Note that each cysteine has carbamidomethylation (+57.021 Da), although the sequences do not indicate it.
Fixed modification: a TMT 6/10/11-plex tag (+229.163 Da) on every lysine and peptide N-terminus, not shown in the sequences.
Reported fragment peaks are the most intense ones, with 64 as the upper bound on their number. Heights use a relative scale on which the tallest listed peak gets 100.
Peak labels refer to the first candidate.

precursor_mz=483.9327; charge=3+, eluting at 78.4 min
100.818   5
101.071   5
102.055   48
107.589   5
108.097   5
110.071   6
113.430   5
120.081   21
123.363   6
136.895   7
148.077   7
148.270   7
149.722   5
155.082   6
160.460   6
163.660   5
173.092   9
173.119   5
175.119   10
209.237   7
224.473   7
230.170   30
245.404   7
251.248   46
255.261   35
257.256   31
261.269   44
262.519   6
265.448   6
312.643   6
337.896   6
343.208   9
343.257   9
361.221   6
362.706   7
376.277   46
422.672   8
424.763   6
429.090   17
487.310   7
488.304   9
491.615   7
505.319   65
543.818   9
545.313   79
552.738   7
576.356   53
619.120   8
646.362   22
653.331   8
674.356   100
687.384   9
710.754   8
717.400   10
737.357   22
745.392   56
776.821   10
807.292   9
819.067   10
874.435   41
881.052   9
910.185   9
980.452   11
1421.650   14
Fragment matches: 376.277 y1; 505.319 y2; 576.356 y3; 343.257 b1; 545.313 b3; 674.356 b4; 745.392 b5; 874.435 b6; 487.310 y2-H2O; 687.384 y4-H2O; 646.362 a4; 717.400 a5; 102.055 imm E; 230.170 whole tag
ID: ISDEAEAEK
Probability correct: 0.99
Calculated mass: 1448.7764 Da | Mass error: -0.1 ppm | Intensity explained: 52% | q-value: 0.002 | Measured neutral mass: 1448.776 Da

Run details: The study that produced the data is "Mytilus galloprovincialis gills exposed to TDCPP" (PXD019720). Species sampled: Mytilus galloprovincialis. Digestion of the proteins employed trypsin. Spectrometer: LTQ Orbitrap Elite.